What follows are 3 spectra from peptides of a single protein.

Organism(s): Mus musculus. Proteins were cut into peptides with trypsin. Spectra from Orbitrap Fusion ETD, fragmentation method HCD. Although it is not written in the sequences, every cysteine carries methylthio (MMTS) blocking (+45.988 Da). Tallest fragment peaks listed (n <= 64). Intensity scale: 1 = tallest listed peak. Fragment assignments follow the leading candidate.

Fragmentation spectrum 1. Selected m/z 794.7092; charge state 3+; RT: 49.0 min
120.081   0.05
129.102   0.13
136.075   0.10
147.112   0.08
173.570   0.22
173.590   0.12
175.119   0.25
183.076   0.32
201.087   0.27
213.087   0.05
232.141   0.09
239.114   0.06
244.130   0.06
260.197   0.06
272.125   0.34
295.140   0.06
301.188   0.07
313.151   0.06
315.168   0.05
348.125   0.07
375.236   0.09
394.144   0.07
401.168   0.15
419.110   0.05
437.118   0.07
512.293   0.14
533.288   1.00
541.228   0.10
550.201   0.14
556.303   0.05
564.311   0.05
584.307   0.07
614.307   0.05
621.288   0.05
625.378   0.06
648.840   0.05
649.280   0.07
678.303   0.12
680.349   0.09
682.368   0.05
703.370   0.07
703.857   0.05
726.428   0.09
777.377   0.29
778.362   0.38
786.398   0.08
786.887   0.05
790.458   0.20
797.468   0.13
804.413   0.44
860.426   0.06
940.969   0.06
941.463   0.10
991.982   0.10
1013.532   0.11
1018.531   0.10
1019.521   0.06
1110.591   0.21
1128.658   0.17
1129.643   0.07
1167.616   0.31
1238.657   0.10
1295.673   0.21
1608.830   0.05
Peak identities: y1 (175.119) | y3 (375.236) | y4 (512.293) | y5 (625.378) | y6 (726.428) | y7 (797.468) | y9 (1013.532) | y10 (1110.591) | y11 (1167.616) | y11++ (584.307) | y12 (1238.657) | y13 (1295.673) | y16++ (804.413) | y19++ (940.969) | b2 (201.087) | b3 (272.125) | b4 (401.168) | y14-H2O++ (703.370) | y14-NH3++ (703.857) | y17-NH3++ (860.426) | b2-H2O (183.076) | b6-H2O (541.228) | a3 (244.130) | int. PSQ-H2O (295.140) | int. PSQ (313.151) | y19++ 13C (941.463)
Candidates:
#1 [Acetyl]-SAAETGSEPSQGAGPSEATLHSLR [secure, 99%]

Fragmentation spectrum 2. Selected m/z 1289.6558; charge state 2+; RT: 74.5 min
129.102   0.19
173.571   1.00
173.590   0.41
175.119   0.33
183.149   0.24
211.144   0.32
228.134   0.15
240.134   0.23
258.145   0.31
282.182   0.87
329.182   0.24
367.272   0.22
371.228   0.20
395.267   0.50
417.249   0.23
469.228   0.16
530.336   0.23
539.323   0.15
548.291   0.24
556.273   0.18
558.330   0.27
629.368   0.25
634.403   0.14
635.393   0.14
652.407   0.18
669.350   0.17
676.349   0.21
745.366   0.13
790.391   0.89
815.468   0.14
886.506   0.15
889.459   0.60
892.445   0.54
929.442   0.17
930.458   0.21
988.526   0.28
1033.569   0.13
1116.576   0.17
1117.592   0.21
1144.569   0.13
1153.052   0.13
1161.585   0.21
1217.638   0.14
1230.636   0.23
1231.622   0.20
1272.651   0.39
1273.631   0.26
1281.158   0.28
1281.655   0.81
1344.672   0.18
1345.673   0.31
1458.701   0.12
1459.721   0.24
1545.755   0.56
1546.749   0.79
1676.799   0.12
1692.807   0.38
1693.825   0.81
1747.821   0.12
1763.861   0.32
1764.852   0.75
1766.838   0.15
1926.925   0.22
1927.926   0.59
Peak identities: y1 (175.119) | y3 (417.249) | y4 (548.291) | y5 (676.349) | y6 (790.391) | y7 (889.459) | y8 (988.526) | y9 (1116.576) | y10 (1230.636) | y11 (1344.672) | y12 (1458.701) | y13 (1545.755) | y14 (1692.807) | y15 (1763.861) | y16 (1926.925) | b2 (258.145) | b5 (539.323) | b6 (652.407) | b7 (815.468) | b8 (886.506) | b9 (1033.569) | b2-H2O (240.134) | b6-H2O (634.403) | b11-NH3 (1217.638) | parent-NH3++ (1281.158) | int. PLA (282.182) | int. PLAL (395.267) | int. PLALY (558.330) | int. PLALYA (629.368) | parent-NH3++ 13C (1281.655) | y13 13C (1546.749)
Candidates:
#1 EKPLALYAFSNNNQVVNQMLER [secure, 99%]

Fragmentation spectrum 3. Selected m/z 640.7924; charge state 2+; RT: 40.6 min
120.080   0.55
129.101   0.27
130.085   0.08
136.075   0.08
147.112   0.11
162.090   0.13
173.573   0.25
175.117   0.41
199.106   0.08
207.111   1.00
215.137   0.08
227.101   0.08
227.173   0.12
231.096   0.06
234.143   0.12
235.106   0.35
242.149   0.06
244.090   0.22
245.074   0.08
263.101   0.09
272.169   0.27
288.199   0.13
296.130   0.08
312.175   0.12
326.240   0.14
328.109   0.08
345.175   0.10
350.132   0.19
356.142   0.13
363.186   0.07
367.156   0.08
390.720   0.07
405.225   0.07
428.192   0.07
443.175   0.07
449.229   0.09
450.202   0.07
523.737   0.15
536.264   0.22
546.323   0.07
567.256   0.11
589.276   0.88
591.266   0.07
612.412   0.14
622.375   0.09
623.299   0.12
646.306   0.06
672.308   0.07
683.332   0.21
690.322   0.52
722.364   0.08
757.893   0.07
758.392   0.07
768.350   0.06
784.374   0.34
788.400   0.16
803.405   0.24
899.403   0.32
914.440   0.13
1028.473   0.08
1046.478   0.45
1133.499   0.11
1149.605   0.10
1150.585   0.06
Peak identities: y1 (175.117) | y2 (312.175) | y3 (449.229) | y4 (536.264) | y5 (683.332) | y6 (784.374) | y7 (899.403) | y7++ (450.202) | y8 (1046.478) | y8++ (523.737) | y9 (1133.499) | y9++ (567.256) | b2 (235.106) | y8-H2O (1028.473) | a2 (207.111) | int. FD (263.101) | imm(F) (120.080)
Candidates:
#1 FSFDTFSHHR [secure, 99%]
Apparently also in the isolation window: SFDQLTPEESK/2 at m/z 640.80, with y1 (147.112) | y2 (234.143) | b3 (350.132) | y3 (363.186) | y5 (589.276) | y6 (690.322) | y7 (803.405)

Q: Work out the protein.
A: Aldehyde dehydrogenase family 3 member B2 (Aldh3b2, E9Q3E1).

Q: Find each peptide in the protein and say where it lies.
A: SAAETGSEPSQGAGPSEATLHSLR (2-25), EKPLALYAFSNNNQVVNQMLER (372-393), FSFDTFSHHR (430-439).

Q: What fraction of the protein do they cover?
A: They cover 12% of the protein, 56 of its 479 residues.